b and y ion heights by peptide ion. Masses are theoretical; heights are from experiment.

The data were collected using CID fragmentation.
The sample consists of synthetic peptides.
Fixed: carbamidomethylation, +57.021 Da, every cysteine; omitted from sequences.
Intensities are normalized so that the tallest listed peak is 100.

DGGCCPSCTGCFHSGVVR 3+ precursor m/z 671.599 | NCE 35
m/z=215.6423, I=1 y4^2+
m/z=230.0771, I=1 b3
m/z=259.1583, I=1 y5^2+
m/z=274.1874, I=1 y2
m/z=327.6877, I=1 y6^2+
m/z=373.2558, I=1 y3
m/z=390.1078, I=6 b4
m/z=401.2219, I=1 y7^2+
m/z=430.2773, I=1 y4
m/z=481.2373, I=1 y8^2+
m/z=509.7480, I=4 y9^2+
m/z=517.3093, I=2 y5
m/z=550.1384, I=9 b5
m/z=560.2719, I=5 y10^2+
m/z=640.2872, I=6 y11^2+
m/z=647.1912, I=1 b6
m/z=654.3682, I=6 y6
m/z=683.8032, I=5 y12^2+
m/z=732.3295, I=100 y13^2+
m/z=734.2233, I=2 b7
m/z=748.7441, I=1 b13^2+
m/z=792.2601, I=1 b14^2+
m/z=801.4366, I=1 y7
m/z=812.3448, I=50 y14^2+
m/z=820.7709, I=1 b15^2+
m/z=870.3051, I=1 b16^2+
m/z=892.3602, I=4 y15^2+
m/z=894.2539, I=1 b8
m/z=919.8393, I=1 b17^2+
m/z=920.8709, I=2 y16^2+
m/z=949.3817, I=1 y17^2+
m/z=961.4672, I=1 y8
m/z=995.3016, I=1 b9
m/z=1018.4887, I=1 y9
m/z=1052.3230, I=1 b10
m/z=1119.5364, I=1 y10
m/z=1212.3536, I=1 b11
m/z=1366.5991, I=1 y12

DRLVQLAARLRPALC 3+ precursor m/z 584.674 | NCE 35
m/z=179.0485, I=11 y1
m/z=272.1353, I=5 b2
m/z=292.1326, I=9 y2
m/z=306.6768, I=2 b5^2+
m/z=363.1697, I=3 y3
m/z=363.2189, I=3 b6^2+
m/z=365.2074, I=1 y6^2+
m/z=385.2194, I=2 b3
m/z=398.7374, I=2 b7^2+
m/z=434.2560, I=1 b8^2+
m/z=443.2580, I=3 y7^2+
m/z=460.2224, I=14 y4
m/z=478.7766, I=12 y8^2+
m/z=484.2878, I=6 b4
m/z=512.3065, I=11 b9^2+
m/z=514.2951, I=5 y9^2+
m/z=568.8486, I=6 b10^2+
m/z=570.8372, I=14 y10^2+
m/z=612.3464, I=13 b5
m/z=616.3235, I=7 y5
m/z=634.8665, I=21 y11^2+
m/z=646.8991, I=18 b11^2+
m/z=684.4006, I=54 y12^2+
m/z=695.4255, I=3 b12^2+
m/z=725.4304, I=10 b6
m/z=729.4076, I=23 y6
m/z=740.9427, I=100 y13^2+
m/z=787.4861, I=4 b14^2+
m/z=796.4676, I=7 b7
m/z=818.9932, I=1 y14^2+
m/z=867.5047, I=3 b8
m/z=885.5087, I=1 y7
m/z=956.5458, I=1 y8
m/z=1023.6058, I=1 b9
m/z=1027.5829, I=1 y9
m/z=1136.6898, I=1 b10
m/z=1140.6670, I=1 y10

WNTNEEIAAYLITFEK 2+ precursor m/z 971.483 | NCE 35
m/z=276.1554, I=1 y2
m/z=301.1295, I=4 b2
m/z=402.1772, I=3 b3
m/z=423.2238, I=9 y3
m/z=516.2201, I=5 b4
m/z=524.2715, I=46 y4
m/z=528.2922, I=9 y9^2+
m/z=637.3555, I=24 y5
m/z=645.2627, I=10 b5
m/z=649.3555, I=5 y11^2+
m/z=750.4396, I=42 y6
m/z=770.8983, I=6 y13^2+
m/z=774.3053, I=9 b6
m/z=821.4222, I=10 y14^2+
m/z=878.4436, I=10 y15^2+
m/z=887.3893, I=21 b7
m/z=913.5029, I=57 y7
m/z=958.4265, I=13 b8
m/z=984.5400, I=49 y8
m/z=1029.4636, I=6 b9
m/z=1055.5771, I=100 y9
m/z=1168.6613, I=34 y10
m/z=1192.5270, I=12 b10
m/z=1297.7039, I=41 y11
m/z=1305.6110, I=11 b11
m/z=1418.6951, I=25 b12
m/z=1426.7465, I=18 y12
m/z=1519.7427, I=8 b13
m/z=1540.7893, I=19 y13
m/z=1641.8370, I=29 y14
m/z=1666.8112, I=1 b14
m/z=1755.8800, I=1 y15
m/z=1795.8538, I=2 b15

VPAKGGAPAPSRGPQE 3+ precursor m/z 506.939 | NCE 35
m/z=148.0604, I=1 y1
m/z=197.1284, I=1 b2
m/z=227.1446, I=1 b5^2+
m/z=255.6554, I=1 b6^2+
m/z=268.1656, I=1 b3
m/z=276.1190, I=1 y2
m/z=291.1739, I=1 b7^2+
m/z=337.1668, I=1 y6^2+
m/z=339.7003, I=13 b8^2+
m/z=373.1718, I=2 y3
m/z=375.2189, I=89 b9^2+
m/z=385.6932, I=100 y7^2+
m/z=396.2605, I=1 b4
m/z=421.2118, I=1 y8^2+
m/z=423.7452, I=5 b10^2+
m/z=430.1932, I=4 y4
m/z=453.2820, I=1 b5
m/z=467.2613, I=1 b11^2+
m/z=469.7382, I=9 y9^2+
m/z=510.3035, I=1 b6
m/z=533.7675, I=1 y11^2+
m/z=545.3118, I=13 b12^2+
m/z=562.2782, I=1 y12^2+
m/z=573.8226, I=5 b13^2+
m/z=581.3406, I=9 b7
m/z=586.2944, I=2 y5
m/z=622.3489, I=2 b14^2+
m/z=626.3256, I=1 y13^2+
m/z=661.8442, I=10 y14^2+
m/z=673.3264, I=6 y6
m/z=686.3782, I=26 b15^2+
m/z=710.3706, I=17 y15^2+
m/z=749.4304, I=58 b9
m/z=770.3792, I=58 y7
m/z=841.4163, I=2 y8
m/z=933.5153, I=1 b11
m/z=938.4690, I=1 y9
m/z=1009.5061, I=1 y10

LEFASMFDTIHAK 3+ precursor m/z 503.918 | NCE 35
m/z=147.1128, I=1 y1
m/z=218.1499, I=1 y2
m/z=243.1339, I=12 b2
m/z=285.1739, I=1 y5^2+
m/z=342.6874, I=1 y6^2+
m/z=355.2088, I=1 y3
m/z=390.2024, I=1 b3
m/z=416.2216, I=1 y7^2+
m/z=461.2395, I=1 b4
m/z=468.2929, I=1 y4
m/z=481.7419, I=1 y8^2+
m/z=525.2579, I=4 y9^2+
m/z=548.2715, I=1 b5
m/z=560.7764, I=7 y10^2+
m/z=569.3406, I=1 y5
m/z=634.3106, I=100 y11^2+
m/z=679.3120, I=1 b6
m/z=682.3212, I=1 b12^2+
m/z=684.3675, I=2 y6
m/z=698.8319, I=11 y12^2+
m/z=826.3804, I=1 b7
m/z=831.4359, I=2 y7
m/z=941.4073, I=1 b8
m/z=962.4764, I=1 y8
m/z=1042.4550, I=1 b9
m/z=1049.5084, I=1 y9
m/z=1120.5455, I=1 y10
m/z=1155.5391, I=1 b10

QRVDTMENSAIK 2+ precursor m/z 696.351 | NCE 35
m/z=260.1969, I=17 y2
m/z=285.1670, I=8 b2
m/z=331.1794, I=8 y6^2+
m/z=331.2340, I=8 y3
m/z=366.1789, I=2 b6^2+
m/z=384.2354, I=6 b3
m/z=418.2660, I=10 y4
m/z=430.7002, I=2 b7^2+
m/z=447.2235, I=1 y8^2+
m/z=487.7216, I=8 b8^2+
m/z=499.2623, I=77 b4
m/z=504.7370, I=5 y9^2+
m/z=531.2377, I=31 b9^2+
m/z=532.3090, I=38 y5
m/z=554.2712, I=1 y10^2+
m/z=566.7562, I=14 b10^2+
m/z=600.3100, I=13 b5
m/z=623.2982, I=7 b11^2+
m/z=632.3217, I=9 y11^2+
m/z=661.3515, I=17 y6
m/z=731.3505, I=15 b6
m/z=792.3920, I=10 y7
m/z=860.3931, I=45 b7
m/z=893.4397, I=86 y8
m/z=974.4360, I=14 b8
m/z=1008.4666, I=11 y9
m/z=1061.4680, I=14 b9
m/z=1107.5350, I=18 y10
m/z=1132.5051, I=100 b10
m/z=1245.5892, I=81 b11
m/z=1263.6361, I=7 y11

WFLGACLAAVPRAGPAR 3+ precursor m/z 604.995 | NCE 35
m/z=175.1190, I=1 y1
m/z=236.1373, I=1 y5^2+
m/z=246.1561, I=1 y2
m/z=314.1879, I=1 y6^2+
m/z=334.1550, I=30 b2
m/z=343.2088, I=1 y3
m/z=362.7143, I=6 y7^2+
m/z=400.2303, I=2 y4
m/z=412.2485, I=12 y8^2+
m/z=447.2391, I=14 b3
m/z=447.7670, I=10 y9^2+
m/z=471.2674, I=2 y5
m/z=483.2856, I=14 y10^2+
m/z=504.2605, I=3 b4
m/z=539.8276, I=11 y11^2+
m/z=575.2977, I=7 b5
m/z=619.8430, I=28 y12^2+
m/z=627.3685, I=1 y6
m/z=655.3615, I=30 y13^2+
m/z=683.8723, I=62 y14^2+
m/z=707.3766, I=1 b13^2+
m/z=724.4213, I=3 y7
m/z=735.3283, I=2 b6
m/z=735.8874, I=2 b14^2+
m/z=740.4143, I=100 y15^2+
m/z=784.4138, I=3 b15^2+
m/z=813.9485, I=21 y16^2+
m/z=819.9323, I=2 b16^2+
m/z=848.4124, I=3 b7
m/z=894.5268, I=1 y9
m/z=919.4495, I=3 b8
m/z=965.5639, I=1 y10
m/z=990.4866, I=3 b9
m/z=1078.6479, I=1 y11
m/z=1089.5551, I=3 b10

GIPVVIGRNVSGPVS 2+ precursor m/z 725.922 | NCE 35
m/z=205.1183, I=1 y2
m/z=268.1656, I=1 b3
m/z=302.1711, I=8 y3
m/z=359.1925, I=17 y4
m/z=367.2340, I=2 b4
m/z=408.2221, I=1 y8^2+
m/z=446.2245, I=17 y5
m/z=466.3024, I=12 b5
m/z=493.2749, I=1 y10^2+
m/z=503.3138, I=1 b10^2+
m/z=542.8091, I=1 y11^2+
m/z=545.2930, I=2 y6
m/z=575.3406, I=3 b12^2+
m/z=579.3865, I=17 b6
m/z=592.3433, I=1 y12^2+
m/z=623.8669, I=7 b13^2+
m/z=636.4079, I=5 b7
m/z=640.8697, I=100 y13^2+
m/z=659.3359, I=23 y7
m/z=673.4012, I=90 b14^2+
m/z=697.4117, I=2 y14^2+
m/z=792.5090, I=6 b8
m/z=815.4370, I=7 y8
m/z=872.4584, I=30 y9
m/z=906.5519, I=4 b9
m/z=985.5425, I=21 y10
m/z=1005.6204, I=55 b10
m/z=1084.6110, I=7 y11
m/z=1092.6523, I=51 b11
m/z=1149.6738, I=25 b12
m/z=1183.6793, I=1 y12
m/z=1246.7267, I=1 b13
m/z=1280.7321, I=1 y13
m/z=1345.7950, I=1 b14